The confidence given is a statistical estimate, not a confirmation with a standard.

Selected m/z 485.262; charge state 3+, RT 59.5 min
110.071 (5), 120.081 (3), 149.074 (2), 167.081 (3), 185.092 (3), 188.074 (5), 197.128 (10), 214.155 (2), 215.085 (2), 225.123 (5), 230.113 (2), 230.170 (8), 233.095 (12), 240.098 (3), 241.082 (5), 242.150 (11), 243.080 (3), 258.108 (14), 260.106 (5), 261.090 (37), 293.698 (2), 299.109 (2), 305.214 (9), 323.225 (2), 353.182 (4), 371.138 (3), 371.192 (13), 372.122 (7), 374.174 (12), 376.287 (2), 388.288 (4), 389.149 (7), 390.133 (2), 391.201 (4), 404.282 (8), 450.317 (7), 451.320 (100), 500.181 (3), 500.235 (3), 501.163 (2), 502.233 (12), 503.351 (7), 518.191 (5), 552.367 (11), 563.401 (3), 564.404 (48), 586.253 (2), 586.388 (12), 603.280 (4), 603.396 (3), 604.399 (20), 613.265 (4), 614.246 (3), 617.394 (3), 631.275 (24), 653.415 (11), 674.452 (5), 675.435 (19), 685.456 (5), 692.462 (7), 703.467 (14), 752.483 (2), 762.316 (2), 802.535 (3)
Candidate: MEIQEMQLK(+304.21) - more likely than not or MELQEMQLK(+304.21) - less likely
I/L variants: identical fragment masses.
Precursor neutral mass: 1452.764 Da
Fragment assignments under the best match:
451.32: y1
564.40: y2
261.09: b2
631.28: b5
675.44: y3-NH3
258.11: internal QE
371.19: internal EIQ
502.23: b4
233.10: a2
374.17: b3
242.15: internal IQ
305.21: cleaved tag
389.15: internal QEM
692.46: y3
674.45: y3-H2O
260.11: internal MQ
353.18: internal EIQ-H2O
613.27: b5-H2O
603.28: a5
371.14: internal QEM-H2O
243.08: b2-H2O
500.24: internal EIQE
240.10: internal QE-H2O
614.25: b5-NH3
762.32: b6
230.11: internal QE-CO
214.16: internal IQ-CO

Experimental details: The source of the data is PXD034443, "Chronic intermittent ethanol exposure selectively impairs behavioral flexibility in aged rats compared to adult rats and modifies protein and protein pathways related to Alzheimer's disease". Species sampled: Rattus norvegicus. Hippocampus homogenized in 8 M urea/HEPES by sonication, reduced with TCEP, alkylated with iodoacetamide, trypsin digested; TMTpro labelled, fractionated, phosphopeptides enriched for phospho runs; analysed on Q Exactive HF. The sample: material: hippocampus; time: young adult (8 weeks old at start); tmt mix: ethanol gavage and water gavage rats; fraction: 17. The proteins underwent trypsin digestion. MS instrument: Q Exactive HF.